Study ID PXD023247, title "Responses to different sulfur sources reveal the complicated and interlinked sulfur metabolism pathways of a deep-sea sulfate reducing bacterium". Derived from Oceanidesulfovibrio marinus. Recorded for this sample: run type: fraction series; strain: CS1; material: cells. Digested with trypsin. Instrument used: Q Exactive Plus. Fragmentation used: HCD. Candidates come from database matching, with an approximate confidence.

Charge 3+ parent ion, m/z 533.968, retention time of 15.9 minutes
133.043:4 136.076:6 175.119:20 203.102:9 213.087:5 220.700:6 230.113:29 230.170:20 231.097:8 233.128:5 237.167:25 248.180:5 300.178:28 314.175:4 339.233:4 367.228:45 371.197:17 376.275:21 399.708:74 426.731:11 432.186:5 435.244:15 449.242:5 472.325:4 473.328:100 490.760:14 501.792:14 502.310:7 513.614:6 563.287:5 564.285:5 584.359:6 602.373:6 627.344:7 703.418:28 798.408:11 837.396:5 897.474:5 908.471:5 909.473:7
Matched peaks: y1 +K[TMT6plex] = 376.275 | y2 +P = 473.328 | y2^2 = 237.167 | y3 +E = 602.373 | y4 +T = 703.418 | b1 +[TMT6plex]-H = 367.228 | b3 +PY = 627.344 | b3^2 = 314.175 | b4^2 +N = 371.197 | b5 +G = 798.408 | b5^2 = 399.708 | b6 +V = 897.474 | b6^2 = 449.242 | b8^2 +TE = 564.285 | y3-H2O = 584.359 | b7-H2O^2 = 490.760 | a1 = 339.233 | int(TE-CO) = 203.102 | int(TE-H2O) = 213.087 | int(TE) = 231.097 | int(PYNG) = 432.186 | imm(Y) = 136.076 | tag ion = 230.170
Interpretation: [TMT6plex]-HPYNGVTEPK[TMT6plex] (confidence 0.99)
Modified residues: a TMT 6/10/11-plex tag on the N-terminus and a TMT 6/10/11-plex tag on K10
Molecular formula: C67[13C]8H116N16[15N]2O20
Calculated mass: 1598.8822 Da
Cleavages seen: 8 of 9
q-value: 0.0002
Measured neutral mass: 1598.882 Da
Stretches of unproven order: P2-Y3